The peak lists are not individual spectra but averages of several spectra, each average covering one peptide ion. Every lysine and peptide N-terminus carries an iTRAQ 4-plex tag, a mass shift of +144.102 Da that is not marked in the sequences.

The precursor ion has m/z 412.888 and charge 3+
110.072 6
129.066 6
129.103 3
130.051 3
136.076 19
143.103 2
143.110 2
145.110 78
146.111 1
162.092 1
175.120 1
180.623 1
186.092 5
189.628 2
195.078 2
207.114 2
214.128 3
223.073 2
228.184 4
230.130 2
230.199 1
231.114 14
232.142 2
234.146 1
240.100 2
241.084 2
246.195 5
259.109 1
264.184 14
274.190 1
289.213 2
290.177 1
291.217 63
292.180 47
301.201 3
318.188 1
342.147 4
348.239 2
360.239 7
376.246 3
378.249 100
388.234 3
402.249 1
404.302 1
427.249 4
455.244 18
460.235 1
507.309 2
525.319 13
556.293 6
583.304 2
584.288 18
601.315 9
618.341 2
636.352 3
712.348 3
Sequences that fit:
1) FYEQFSK (0.99)
PTMs: only the fixed ones
Formula: C54[13C]6H85N11[15N]2O15
Calculated mass: 1235.6430 Da
Intensity explained: 78%
Bond coverage: 6 of 6
Order not shown by the fragments: none
Peak labels: imm(Y) (136.08); tag ion (145.11); y1++ (146.11); y2-H2O++ (180.62); y2++ (189.63); a1 (264.18); y1-NH3 (274.19); y1 (291.22); b1 (292.18); y4-H2O++ (318.19); y2-H2O (360.24); y2 (378.25); a2 (427.25); b2 (455.24); y3-H2O (507.31); y3 (525.32); a3 (556.29); b3 (584.29); y4-NH3 (636.35); b4 (712.35)

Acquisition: The sample was obtained from Plasmodium falciparum. Dissociation method: HCD.